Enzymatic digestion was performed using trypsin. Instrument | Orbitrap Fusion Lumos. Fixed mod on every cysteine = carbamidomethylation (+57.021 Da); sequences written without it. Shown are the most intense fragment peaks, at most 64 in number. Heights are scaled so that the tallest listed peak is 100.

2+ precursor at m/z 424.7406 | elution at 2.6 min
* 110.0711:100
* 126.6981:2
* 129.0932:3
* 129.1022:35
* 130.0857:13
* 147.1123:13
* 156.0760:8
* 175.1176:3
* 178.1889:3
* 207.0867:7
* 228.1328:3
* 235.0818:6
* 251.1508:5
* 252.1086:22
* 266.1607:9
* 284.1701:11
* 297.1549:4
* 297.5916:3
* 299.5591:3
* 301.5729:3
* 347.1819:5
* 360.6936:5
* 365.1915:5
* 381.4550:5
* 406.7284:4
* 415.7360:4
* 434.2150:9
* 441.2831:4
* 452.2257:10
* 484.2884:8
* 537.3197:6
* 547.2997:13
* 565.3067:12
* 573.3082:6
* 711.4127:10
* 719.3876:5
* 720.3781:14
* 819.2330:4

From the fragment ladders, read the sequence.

For the precursor at m/z 424.7406 in charge state 2+, the neutral mass is 847.467 Da.

Beginning at water plus a proton (19.018), read the y ions from the C-terminus:
y1 147.1123: +128.0945 = K
y2 284.1701: +137.0578 = H
y4 484.2884: +200.1183 = a gap that may be L/I + S, or T + V (this step gives no order)
y6 711.4127: +227.1243 = a gap that may be A + R, or L/I + N, or Q + V (this step gives no order)
Step from the final y ion to the whole peptide (MH+): 137.06 = H

b series (read from the N-terminus; start 1.007, a proton):
b2 252.1086: +251.1013 = a gap that may be H + N (this step gives no order)
b3 365.1915: +113.0829 = L/I
b4 452.2257: +87.0342 = S
b5 565.3067: +113.0810 = L/I
MH+ minus water minus the last b ion: 265.16 = a gap that may be H + K (this step gives no order)

Between the cleavages of b 252.1086 and y 711.4127, by the precursor mass: 114.04 = N

Matched peptide: HNLSLHK. Calculated mass: 847.466 Da. The ladders do not distinguish L from I.

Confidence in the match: firm, 99%
Ion assignments: 110.0711 [immonium H], 129.1022 [y1-H2O+], 252.1086 [b2+], 147.1123 [y1+], 130.0857 [y1-NH3+], 547.2997 [b5-H2O+], 565.3067 [b5+], 284.1701 [y2+], 711.4127 [y6+], 452.2257 [b4+], 266.1607 [y2-H2O+], 434.2150 [b4-H2O+], 484.2884 [y4+], 235.0818 [b2-NH3+], 365.1915 [b3+], 251.1508 [int LH], 347.1819 [b3-H2O+], 415.7360 [prec-H2O++], 228.1328 [int NL]